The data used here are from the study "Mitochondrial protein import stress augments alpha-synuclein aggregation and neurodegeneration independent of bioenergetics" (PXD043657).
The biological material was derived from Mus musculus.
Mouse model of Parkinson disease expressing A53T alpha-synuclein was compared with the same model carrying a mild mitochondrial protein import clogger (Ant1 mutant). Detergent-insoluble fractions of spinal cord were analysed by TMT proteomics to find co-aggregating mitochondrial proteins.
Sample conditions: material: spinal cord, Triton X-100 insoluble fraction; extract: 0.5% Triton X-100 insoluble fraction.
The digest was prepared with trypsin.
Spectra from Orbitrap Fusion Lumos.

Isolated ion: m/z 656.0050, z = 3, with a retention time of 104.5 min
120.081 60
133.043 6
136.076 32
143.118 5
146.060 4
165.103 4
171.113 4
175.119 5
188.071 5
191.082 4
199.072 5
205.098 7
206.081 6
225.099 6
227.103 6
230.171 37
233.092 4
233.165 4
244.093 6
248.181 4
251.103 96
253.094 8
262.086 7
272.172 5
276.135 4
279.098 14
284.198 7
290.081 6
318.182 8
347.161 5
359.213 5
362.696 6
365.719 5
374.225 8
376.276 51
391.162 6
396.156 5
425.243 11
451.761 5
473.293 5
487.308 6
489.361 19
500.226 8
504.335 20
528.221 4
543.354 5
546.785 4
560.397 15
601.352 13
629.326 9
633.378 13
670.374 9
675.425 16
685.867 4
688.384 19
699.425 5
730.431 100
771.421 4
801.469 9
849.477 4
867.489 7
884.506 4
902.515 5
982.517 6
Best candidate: DYFGLLFQDHPEQK[+229.1629]
Reliability: 0.99
PTMs: a TMT 6/10/11-plex tag on K14 | Formula: C89[13C]4H133N20[15N]O26 | Theoretical neutral mass: 1964.9835 Da | Precursor mass error: +4.9 ppm | Share of listed intensity explained: 70% | Bonds covered: 9 of 13 | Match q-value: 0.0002 | Protein match: Band 4.1-like protein 2 (Epb41l2, O70318) | Position in protein: 250-263 | Measured neutral mass: 1964.993 Da
Annotation:
| m/z | ion |
|---|---|
| 376.276 | y1 +K[+229.1629] |
| 504.335 | y2 +Q |
| 633.378 | y3 +E |
| 730.431 | y4 +P |
| 365.719 | y4(2+) |
| 867.489 | y5 +H |
| 982.517 | y6 +D |
| 629.326 | y8(2+) +FQ |
| 685.867 | y9(2+) +L |
| 279.098 | b2 +DY |
| 487.308 | y2-NH3 |
| 849.477 | y5-H2O |
| 425.243 | y5-H2O(2+) |
| 546.785 | y7-H2O(2+) |
| 251.103 | a2 |
| 143.118 | internal GL-CO |
| 171.113 | internal GL |
| 205.098 | internal FG |
| 225.099 | internal DH-CO |
| 227.103 | internal PE |
| 244.093 | internal QD |
| 253.094 | internal DH |
| 276.135 | internal FQ |
| 284.198 | internal GLL |
| 318.182 | internal FGL |
| 391.162 | internal FQD |
| 528.221 | internal FQDH |
| 120.081 | imm. F |
| 136.076 | imm. Y |
| 230.171 | intact tag |